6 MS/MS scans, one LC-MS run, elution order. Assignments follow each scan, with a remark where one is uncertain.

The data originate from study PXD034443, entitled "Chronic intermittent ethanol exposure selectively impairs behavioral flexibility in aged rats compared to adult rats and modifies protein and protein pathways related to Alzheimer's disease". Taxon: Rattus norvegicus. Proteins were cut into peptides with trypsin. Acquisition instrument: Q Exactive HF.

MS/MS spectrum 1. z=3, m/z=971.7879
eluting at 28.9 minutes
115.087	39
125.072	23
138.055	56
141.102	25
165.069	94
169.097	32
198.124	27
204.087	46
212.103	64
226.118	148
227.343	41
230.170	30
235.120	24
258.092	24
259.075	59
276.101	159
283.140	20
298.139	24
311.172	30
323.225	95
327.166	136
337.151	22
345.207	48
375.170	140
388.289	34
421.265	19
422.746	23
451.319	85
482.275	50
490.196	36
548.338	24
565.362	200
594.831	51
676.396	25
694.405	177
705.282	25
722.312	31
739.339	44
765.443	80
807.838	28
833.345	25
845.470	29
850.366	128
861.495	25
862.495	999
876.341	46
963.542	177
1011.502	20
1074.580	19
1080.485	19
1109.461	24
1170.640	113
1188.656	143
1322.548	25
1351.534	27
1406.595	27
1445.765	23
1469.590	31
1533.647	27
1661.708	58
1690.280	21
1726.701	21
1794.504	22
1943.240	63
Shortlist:
* M[Oxidation]QVDQEEPHTEEQQPQTPAENK[TMTpro] (99%)
Mods: oxidation on M1 and a TMTpro tag on K22; Theoretical neutral mass: 2912.3419 Da; Error: -0.0 ppm; Explained intensity: 74%; Organism: Rattus norvegicus
Peak assignments: 141.102 int PA-CO, 169.097 int PA, 198.124 int QP-CO, 212.103 b2-CH4SO, 226.118 int QP, 235.120 int PH, 258.092 b2-H2O, 259.075 b2-NH3, 276.101 b2, 298.139 int PAE, 311.172 b3-CH4SO, 327.166 int PQT, 375.170 b3, 422.746 y5-H2O^2, 451.319 y1, 482.275 y6^2, 490.196 b4, 548.338 y2-NH3, 565.362 y2, 594.831 y8^2, 676.396 y3-H2O, 694.405 y3, 722.312 int PHTEEQ, 765.443 y4, 845.470 y5-NH3, 862.495 y5, 876.341 b7, 963.542 y6, 1074.580 y7-NH3, 1170.640 y8-H2O, 1188.656 y8, 1469.590 b12, 1533.647 b13-CH4SO, 1661.708 b14-CH4SO

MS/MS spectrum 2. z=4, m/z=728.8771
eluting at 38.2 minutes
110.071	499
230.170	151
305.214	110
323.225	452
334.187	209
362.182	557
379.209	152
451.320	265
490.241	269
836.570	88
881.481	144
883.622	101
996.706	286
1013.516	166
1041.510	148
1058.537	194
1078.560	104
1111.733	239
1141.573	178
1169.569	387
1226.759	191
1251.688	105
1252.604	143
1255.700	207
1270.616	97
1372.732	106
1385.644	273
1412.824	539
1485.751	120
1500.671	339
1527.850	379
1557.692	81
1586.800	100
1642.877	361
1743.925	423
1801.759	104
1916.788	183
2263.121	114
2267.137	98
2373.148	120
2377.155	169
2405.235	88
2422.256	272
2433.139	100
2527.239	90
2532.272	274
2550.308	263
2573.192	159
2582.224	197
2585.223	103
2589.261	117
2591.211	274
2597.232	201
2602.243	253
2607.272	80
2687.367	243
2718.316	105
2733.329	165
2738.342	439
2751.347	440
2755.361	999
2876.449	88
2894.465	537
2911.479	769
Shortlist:
* [TMTpro]-QLHQSC[Carbamidomethyl]Q[Ammonia-loss]TDDGEDDLK[TMTpro]K[TMTpro] (35%)
* [TMTpro]-Q[Ammonia-loss]LHQSC[Carbamidomethyl]QTDDGEDDLK[TMTpro]K[TMTpro] (20%)
* [TMTpro]-QLHQ[Ammonia-loss]SC[Carbamidomethyl]QTDDGEDDLK[TMTpro]K[TMTpro] (20%)
* something unlisted (25%)
These differ only in where the modification sits.
Peak assignments (top candidate): 110.071 immonium H, 305.214 intact tag, 379.209 int LHQ, 451.320 y1, 881.481 b5-NH3, 883.622 y2, 996.706 y3, 1041.510 b6-NH3, 1058.537 b6, 1111.733 y4, 1141.573 a7, 1169.569 b7, 1226.759 y5, 1252.604 b8-H2O, 1270.616 b8, 1385.644 b9, 1412.824 y7, 1500.671 b10, 1527.850 y8, 1557.692 b11, 1642.877 y9, 1743.925 y10, 1801.759 b13, 1916.788 b14

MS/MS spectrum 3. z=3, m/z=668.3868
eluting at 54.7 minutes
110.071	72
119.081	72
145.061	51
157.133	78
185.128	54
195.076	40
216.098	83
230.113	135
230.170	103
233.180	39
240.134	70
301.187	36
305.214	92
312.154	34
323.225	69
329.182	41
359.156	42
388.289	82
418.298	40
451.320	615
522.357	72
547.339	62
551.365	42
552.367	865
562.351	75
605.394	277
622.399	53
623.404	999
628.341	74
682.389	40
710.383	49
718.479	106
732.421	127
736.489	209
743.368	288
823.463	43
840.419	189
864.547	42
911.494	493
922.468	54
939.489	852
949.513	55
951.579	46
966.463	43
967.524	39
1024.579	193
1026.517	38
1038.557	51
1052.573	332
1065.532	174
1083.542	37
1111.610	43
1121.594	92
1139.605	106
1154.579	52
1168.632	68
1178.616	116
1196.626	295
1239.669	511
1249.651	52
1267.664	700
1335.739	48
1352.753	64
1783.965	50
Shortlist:
* TQELRDPVLSGAIATK[TMTpro] (99%)
Mods: a TMTpro tag on K16; Theoretical neutral mass: 2002.1383 Da; Error: +0.1 ppm; Explained intensity: 82%; Organism: Rattus norvegicus
Peak assignments: 145.061 int SG, 157.133 int AI-CO, 185.128 int AI, 216.098 int SGA, 230.113 b2, 305.214 intact tag, 312.154 int DPV, 329.182 int LSGA, 359.156 b3, 451.320 y1, 552.367 y2, 605.394 y3-H2O, 623.404 y3, 628.341 b5, 718.479 y4-H2O, 736.489 y4, 743.368 b6, 840.419 b7, 864.547 y6, 911.494 a8, 922.468 b8-NH3, 939.489 b8, 951.579 y7, 1024.579 a9, 1052.573 b9, 1111.610 a10, 1121.594 b10-H2O, 1139.605 b10, 1168.632 a11, 1178.616 b11-H2O, 1196.626 b11, 1239.669 a12, 1249.651 b12-H2O, 1267.664 b12

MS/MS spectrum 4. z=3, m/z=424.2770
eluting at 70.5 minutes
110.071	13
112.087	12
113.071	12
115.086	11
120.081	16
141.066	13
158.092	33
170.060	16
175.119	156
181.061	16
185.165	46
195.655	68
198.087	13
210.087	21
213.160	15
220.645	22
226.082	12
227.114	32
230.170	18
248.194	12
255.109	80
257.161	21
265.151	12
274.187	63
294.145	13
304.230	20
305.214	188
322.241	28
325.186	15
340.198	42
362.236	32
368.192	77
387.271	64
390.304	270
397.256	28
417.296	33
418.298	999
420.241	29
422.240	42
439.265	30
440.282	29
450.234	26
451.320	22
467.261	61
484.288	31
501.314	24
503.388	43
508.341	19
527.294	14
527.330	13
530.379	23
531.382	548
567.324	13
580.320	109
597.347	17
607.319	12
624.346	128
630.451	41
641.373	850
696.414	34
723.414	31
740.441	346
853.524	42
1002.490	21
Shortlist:
* [TMTpro]-ILVGT[Dehydrated]NLVR (90%)
Mods: a TMTpro tag on the N-terminus and dehydration on T5; Theoretical neutral mass: 1269.8093 Da; Error: -0.1 ppm; Explained intensity: 81%; Organism: Rattus norvegicus
Peak assignments: 112.087 immonium R-NH3, 113.071 int GT[Dehydrated]-CO, 141.066 int GT[Dehydrated], 158.092 y1-NH3, 175.119 y1, 185.165 int LV-CO, 198.087 int T[Dehydrated]N, 213.160 int LV, 255.109 int GT[Dehydrated]N, 257.161 y2-NH3, 274.187 y2, 305.214 intact tag, 368.192 int GT[Dehydrated]NL, 387.271 y3, 390.304 a1, 418.298 b1, 484.288 y4-NH3, 501.314 y4, 503.388 a2, 531.382 b2, 567.324 y5-NH3, 624.346 y6-NH3, 630.451 b3, 641.373 y6, 723.414 y7-NH3, 740.441 y7, 853.524 y8

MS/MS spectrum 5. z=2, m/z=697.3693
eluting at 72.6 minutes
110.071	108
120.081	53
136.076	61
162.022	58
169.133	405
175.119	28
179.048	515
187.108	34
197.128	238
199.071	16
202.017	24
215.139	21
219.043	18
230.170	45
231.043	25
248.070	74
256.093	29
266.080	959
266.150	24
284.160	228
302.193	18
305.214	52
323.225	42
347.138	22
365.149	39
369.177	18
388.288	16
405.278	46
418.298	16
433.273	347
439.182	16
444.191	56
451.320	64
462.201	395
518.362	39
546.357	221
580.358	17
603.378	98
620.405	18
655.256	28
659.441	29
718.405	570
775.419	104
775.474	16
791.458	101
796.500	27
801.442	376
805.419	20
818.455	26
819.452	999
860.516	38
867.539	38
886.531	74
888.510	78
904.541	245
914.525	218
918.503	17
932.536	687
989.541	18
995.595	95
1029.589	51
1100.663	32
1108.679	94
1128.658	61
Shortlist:
* [TMTpro]-QIGDTLPVSC[Carbamidomethyl] (99%)
Mods: a TMTpro tag on the N-terminus and carbamidomethylation on C10; Theoretical neutral mass: 1392.7244 Da; Error: -0.2 ppm; Explained intensity: 84%; Organism: Rattus norvegicus
Peak assignments: 169.133 int PV-CO, 179.048 y1, 187.108 int VS, 197.128 int PV, 215.139 int TL, 248.070 y2-H2O, 266.080 y2, 266.150 int PVS-H2O, 284.160 int PVS, 305.214 intact tag, 347.138 y3-H2O, 365.149 y3, 405.278 a1, 433.273 b1, 444.191 y4-H2O, 462.201 y4, 518.362 a2, 546.357 b2, 603.378 b3, 718.405 b4, 791.458 a5, 801.442 b5-H2O, 819.452 b5, 904.541 a6, 914.525 b6-H2O, 932.536 b6, 1029.589 b7, 1100.663 a8, 1128.658 b8

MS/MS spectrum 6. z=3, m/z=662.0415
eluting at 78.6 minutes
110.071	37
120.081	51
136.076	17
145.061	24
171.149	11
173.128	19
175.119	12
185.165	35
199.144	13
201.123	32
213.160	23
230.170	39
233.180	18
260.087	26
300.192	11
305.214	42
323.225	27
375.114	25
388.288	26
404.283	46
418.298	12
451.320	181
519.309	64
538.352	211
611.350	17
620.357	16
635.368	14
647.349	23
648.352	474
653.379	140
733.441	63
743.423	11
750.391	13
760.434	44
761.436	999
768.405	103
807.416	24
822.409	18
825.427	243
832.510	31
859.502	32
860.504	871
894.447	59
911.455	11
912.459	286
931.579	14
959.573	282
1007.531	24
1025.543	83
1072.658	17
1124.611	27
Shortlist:
* [TMTpro]-VDEIVVLSGDN[Deamidated]SK[TMTpro] (99%)
Mods: a TMTpro tag on the N-terminus, deamidation on N11 and a TMTpro tag on K13; Theoretical neutral mass: 1983.1021 Da; Error: +0.3 ppm; Explained intensity: 92%; Organism: Rattus norvegicus
Peak assignments: 145.061 int SG, 171.149 int VV-CO, 173.128 int LS-CO, 185.165 int IV-CO, 199.144 int VV, 201.123 int LS, 213.160 int IV, 260.087 int SGD, 300.192 int VLS, 305.214 intact tag, 375.114 int SGDN[Deamidated], 404.283 b1, 451.320 y1, 519.309 b2, 538.352 y2, 620.357 a3, 635.368 y3-H2O, 648.352 b3, 653.379 y3, 733.441 a4, 743.423 b4-H2O, 750.391 y4-H2O, 761.436 b4, 768.405 y4, 807.416 y5-H2O, 825.427 y5, 832.510 a5, 860.504 b5, 894.447 y6-H2O, 912.459 y6, 931.579 a6, 959.573 b6, 1007.531 y7-H2O, 1025.543 y7, 1072.658 b7, 1124.611 y8